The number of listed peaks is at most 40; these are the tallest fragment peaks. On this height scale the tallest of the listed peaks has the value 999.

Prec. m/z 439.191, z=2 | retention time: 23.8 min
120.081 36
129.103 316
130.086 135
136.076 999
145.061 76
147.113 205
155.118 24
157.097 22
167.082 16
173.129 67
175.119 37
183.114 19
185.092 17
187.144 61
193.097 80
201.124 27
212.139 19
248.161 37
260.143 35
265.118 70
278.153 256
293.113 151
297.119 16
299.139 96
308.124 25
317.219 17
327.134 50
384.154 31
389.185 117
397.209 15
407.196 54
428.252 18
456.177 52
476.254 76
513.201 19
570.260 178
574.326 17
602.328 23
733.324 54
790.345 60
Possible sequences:
1. SGYYEMK (confident)
Monoisotopic mass: 876.3688 Da; Bonds covered: 6 of 6; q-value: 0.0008
Peak labels: 147.113 is y1, 278.153 is y2, 407.196 is y3, 570.260 is y4, 733.324 is y5, 790.345 is y6, 145.061 is b2, 308.124 is b3, 129.103 is y1-18, 130.086 is y1-17, 260.143 is y2-18, 389.185 is y3-18, 265.118 is YE-28 internal, 293.113 is YE internal, 299.139 is YY-28 internal, 327.134 is YY internal, 384.154 is GYY internal, 456.177 is YYE internal, 513.201 is GYYE internal, 136.076 is immonium Y

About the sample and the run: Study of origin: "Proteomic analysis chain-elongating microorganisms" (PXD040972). Cell pellets lysed by bead beating in TEAB/NaDOC/B-PER, TCA precipitation, reduction, alkylation, trypsin digestion, HLB SPE; nanoLC C18 (EASY-nLC 1200) with Q Exactive Plus Orbitrap, DDA top 10, label-free quantification. Experimental condition: organism: Clostridium kluyveri-dominated enrichment culture; material: cell pellet; medium: mineral medium. Digestion of the proteins employed trypsin. Fragment ions were generated by HCD.